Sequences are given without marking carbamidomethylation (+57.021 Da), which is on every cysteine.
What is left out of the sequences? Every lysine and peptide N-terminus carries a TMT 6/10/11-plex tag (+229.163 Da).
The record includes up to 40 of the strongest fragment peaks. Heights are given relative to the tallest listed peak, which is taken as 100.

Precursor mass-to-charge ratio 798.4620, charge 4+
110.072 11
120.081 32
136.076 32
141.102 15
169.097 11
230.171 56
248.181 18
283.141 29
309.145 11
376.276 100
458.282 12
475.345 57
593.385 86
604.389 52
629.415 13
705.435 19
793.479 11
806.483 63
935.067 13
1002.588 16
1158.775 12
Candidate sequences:
1. VETGVLKPGM(ox)VVTFAPANVTTEVK | 0.85
PTMs: oxidation on M10
Molecular formula: C136[13C]12H247N30[15N]3O41S
Mass error: -3.2 ppm
Backbone bonds with an ion: 9 of 23
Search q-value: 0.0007
Protein match: Elongation factor 1-alpha (eef1a, Q92005)
Protein positions: 267-290
Organism: Danio rerio
Measured neutral mass: 3189.819 Da
Stretches of unproven order: V1-E2, T3-K7, P8-V11, V12-A15, P16-V19
Marked peaks: {"F immonium": 120.081, "AP-CO internal": 141.102, "AP internal": 169.097, "whole tag": 230.171, "PAN internal": 283.141, "y1": 376.276, "b2": 458.282, "y2": 475.345, "b7 2+": 593.385, "y3": 604.389, "y4": 705.435, "b11 2+": 793.479, "y5": 806.483, "b15 2+": 1002.588}

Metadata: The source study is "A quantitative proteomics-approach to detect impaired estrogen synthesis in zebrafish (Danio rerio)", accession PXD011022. Species sampled: Danio rerio. Conditions of this sample: material: liver; time: 21 days exposure. The protease used was trypsin. The spectra were recorded on Q Exactive.